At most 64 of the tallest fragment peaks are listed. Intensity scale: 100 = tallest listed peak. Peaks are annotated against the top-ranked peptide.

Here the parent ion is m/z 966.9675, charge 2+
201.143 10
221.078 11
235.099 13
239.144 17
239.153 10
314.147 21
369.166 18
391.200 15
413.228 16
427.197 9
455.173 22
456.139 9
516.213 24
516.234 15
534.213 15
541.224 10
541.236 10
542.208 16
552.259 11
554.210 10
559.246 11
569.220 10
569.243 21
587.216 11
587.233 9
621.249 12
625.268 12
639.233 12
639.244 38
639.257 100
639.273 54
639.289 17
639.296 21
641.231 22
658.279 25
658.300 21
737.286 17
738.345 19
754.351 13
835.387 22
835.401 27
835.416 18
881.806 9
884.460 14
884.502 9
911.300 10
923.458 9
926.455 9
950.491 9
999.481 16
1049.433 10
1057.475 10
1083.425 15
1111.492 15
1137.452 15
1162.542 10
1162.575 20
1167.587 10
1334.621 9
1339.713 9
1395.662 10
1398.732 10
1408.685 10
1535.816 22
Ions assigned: 221.078 [y(2)] | 455.173 [y(4)] | 542.208 [y(5)] | 639.257 [y(6)] | 738.345 [y(7)] | 835.387 [y(8)] | 1162.575 [y(11)] | 587.233 [b(5)] | 658.279 [b(6)] | 884.460 [b(8)] | 999.481 [b(9)] | 621.249 [y(6)-H2O] | 456.139 [b(4)-H2O] | 569.220 [b(5)-H2O] | 641.231 [b(6)-NH3] | 754.351 [b(7)-NH3] | 559.246 [a(5)]
Leading candidate: EDDNIAIIDVPVPSFSDS
Est. probability: 99%
PTMs: none
Molecular formula: C84H129N19O33
Calculated monoisotopic mass: 1931.9000 Da
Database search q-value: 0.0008
Protein: Integral membrane protein 2A (ITM2A, O43736)
Residues: 119-136
Observed mass: 1931.920 Da

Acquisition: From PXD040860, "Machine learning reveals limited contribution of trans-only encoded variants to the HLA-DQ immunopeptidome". Source species: Homo sapiens. Conditions of this sample: run type: fraction series; strain: IHW09063; material: HLA-homozygous B lymphoblastoid cells; medium: RPMI with 15% fetal bovine serum and sodium pyruvate; extract: HLA-DQ-bound peptides (SPVL3 antibody affinity eluate); fraction: RP-HPLC fraction 25. Measurement was carried out with no protease digestion. Tandem mass spectra were obtained on TripleTOF 5600.